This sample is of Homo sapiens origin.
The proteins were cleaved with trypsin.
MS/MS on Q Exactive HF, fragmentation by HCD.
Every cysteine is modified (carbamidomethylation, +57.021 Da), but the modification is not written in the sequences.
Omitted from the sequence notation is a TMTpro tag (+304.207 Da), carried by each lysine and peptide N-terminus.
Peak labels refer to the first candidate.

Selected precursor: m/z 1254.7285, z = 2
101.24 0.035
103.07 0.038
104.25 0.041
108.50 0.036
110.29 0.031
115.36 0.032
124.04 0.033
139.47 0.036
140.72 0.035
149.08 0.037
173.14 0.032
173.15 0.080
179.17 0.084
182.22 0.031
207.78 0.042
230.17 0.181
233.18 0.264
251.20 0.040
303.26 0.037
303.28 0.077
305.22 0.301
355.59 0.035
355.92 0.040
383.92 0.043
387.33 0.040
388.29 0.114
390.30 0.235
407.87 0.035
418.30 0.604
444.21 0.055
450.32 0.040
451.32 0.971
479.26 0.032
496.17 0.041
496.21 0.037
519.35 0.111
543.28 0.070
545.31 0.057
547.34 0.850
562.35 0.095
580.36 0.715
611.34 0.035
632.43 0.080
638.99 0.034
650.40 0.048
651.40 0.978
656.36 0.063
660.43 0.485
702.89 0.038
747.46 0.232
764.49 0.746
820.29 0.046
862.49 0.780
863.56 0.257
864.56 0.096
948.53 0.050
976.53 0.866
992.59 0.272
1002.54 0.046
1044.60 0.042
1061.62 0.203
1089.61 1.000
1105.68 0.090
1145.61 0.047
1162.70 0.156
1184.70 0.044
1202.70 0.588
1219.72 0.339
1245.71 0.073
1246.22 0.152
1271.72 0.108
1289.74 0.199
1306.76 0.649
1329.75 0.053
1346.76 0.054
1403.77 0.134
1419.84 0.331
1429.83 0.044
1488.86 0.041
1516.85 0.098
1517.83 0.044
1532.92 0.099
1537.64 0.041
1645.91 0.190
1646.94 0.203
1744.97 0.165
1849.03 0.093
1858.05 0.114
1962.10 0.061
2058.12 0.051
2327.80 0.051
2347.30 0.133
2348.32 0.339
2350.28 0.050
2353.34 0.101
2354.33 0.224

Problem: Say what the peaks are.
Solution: y1+ (451.32); y2+ (580.36); y3+ (651.40); y4+ (764.49); y6+ (992.59); y7+ (1105.68); y8+ (1162.70); y9+ (1219.72); y10+ (1306.76); y11+ (1419.84); y12+ (1532.92); y15+ (1849.03); y16+ (1962.10); b1+ (418.30); b2+ (547.34); b3+ (660.43); b4+ (747.46); b5+ (862.49); b6+ (976.53); b7+ (1089.61); b8+ (1202.70); b9+ (1289.74); b11+ (1403.77); b12+ (1516.85); b13+ (1645.91); b14+ (1744.97); b15+ (1858.05); b17+ (2058.12); y2-H2O+ (562.35); b8-H2O+ (1184.70); b9-H2O+ (1271.72); a1+ (390.30); a2+ (519.35); a3+ (632.43); a6+ (948.53); a7+ (1061.62); a12+ (1488.86); prec-H2O++ (1245.71); prec-NH3++ (1246.22); tag ion (305.22)

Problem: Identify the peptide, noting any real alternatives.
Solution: LELSDNIISGGLEVLAEK - 0.99

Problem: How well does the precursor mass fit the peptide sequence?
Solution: Theoretical m/z 1254.7245; mass error +3.2 ppm.